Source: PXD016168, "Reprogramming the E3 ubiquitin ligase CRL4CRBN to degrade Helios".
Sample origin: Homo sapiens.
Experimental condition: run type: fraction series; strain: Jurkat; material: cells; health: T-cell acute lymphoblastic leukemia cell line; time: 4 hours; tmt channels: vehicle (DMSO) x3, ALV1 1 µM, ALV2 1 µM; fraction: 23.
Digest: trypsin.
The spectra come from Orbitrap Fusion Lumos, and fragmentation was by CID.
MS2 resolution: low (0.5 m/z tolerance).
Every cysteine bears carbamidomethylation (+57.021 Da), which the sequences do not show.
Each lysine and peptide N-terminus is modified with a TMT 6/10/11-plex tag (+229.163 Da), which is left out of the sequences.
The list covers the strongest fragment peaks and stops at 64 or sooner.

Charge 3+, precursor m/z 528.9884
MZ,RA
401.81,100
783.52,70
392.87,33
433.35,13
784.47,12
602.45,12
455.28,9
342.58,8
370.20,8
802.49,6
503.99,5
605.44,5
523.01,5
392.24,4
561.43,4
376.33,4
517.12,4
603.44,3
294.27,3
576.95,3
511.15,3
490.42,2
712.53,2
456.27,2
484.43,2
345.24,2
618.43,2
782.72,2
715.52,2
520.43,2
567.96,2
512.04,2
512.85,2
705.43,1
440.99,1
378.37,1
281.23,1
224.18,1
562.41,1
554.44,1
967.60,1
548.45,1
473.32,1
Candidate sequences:
#1 LFPPVPSGQGK	high
PTMs: only the fixed ones
Chemical formula: C69[13C]8H123N15[15N]2O18
Precursor error: -0.5 ppm
Explained intensity: 71%
Bond coverage: 8 of 10
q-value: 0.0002
Protein: Glutamate-rich protein 1 (ERICH1, Q86X53)
Neutral mass: 1583.943 Da
Stretches of unproven order: L1-F2, P4-V5
Assigned peaks: 294.27 b3²⁺, 342.58 b4²⁺ or b8³⁺, 376.33 y1, 392.24 b5²⁺, 401.81 y6²⁺, 433.35 y2, 490.42 b2, 503.99 b8-H2O²⁺, 523.01 precursor-H2O³⁺, 561.43 y3, 562.41 y3 iso1, 576.95 b9²⁺, 605.44 b10²⁺, 705.43 y5, 783.52 b5, 784.47 b5 iso1, 802.49 y6, 967.60 b7